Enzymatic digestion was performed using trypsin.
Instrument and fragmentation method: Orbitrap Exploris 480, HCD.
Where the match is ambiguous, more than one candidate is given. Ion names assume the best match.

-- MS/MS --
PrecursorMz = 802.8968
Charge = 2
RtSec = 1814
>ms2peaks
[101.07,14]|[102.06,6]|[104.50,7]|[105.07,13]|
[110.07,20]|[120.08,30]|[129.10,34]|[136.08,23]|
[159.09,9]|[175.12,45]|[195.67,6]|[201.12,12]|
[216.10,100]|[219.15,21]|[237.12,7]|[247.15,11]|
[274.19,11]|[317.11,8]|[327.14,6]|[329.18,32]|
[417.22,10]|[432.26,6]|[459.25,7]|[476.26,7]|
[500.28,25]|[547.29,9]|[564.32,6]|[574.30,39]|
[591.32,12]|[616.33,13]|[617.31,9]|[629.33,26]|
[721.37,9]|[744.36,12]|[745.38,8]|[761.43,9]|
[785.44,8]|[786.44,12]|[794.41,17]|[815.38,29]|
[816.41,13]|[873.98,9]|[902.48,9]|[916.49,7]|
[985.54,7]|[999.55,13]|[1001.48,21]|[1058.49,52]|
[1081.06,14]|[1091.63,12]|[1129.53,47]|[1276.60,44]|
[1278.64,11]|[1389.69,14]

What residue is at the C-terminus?
It is arginine (R).

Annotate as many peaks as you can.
{"175.12": "y1 +R", "274.19": "y2 +V", "500.28": "y4 +PE", "629.33": "y5 +E", "744.36": "y6 +D", "815.38": "y7 +A", "1001.48": "y8 +W", "1058.49": "y9 +G", "1129.53": "y10 +A", "1276.60": "y11 +F", "1389.69": "y12 +I", "216.10": "b2 +SQ", "329.18": "b3 +I", "476.26": "b4 +F", "547.29": "b5 +A", "101.07": "imm(Q)", "102.06": "imm(E)", "120.08": "imm(F)", "159.09": "imm(W)"}

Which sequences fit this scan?
1) SQIFAGWADEPEVR	confident, 99%

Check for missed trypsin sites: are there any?
The peptide contains none.

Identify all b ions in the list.
b2, b3, b4 and b5.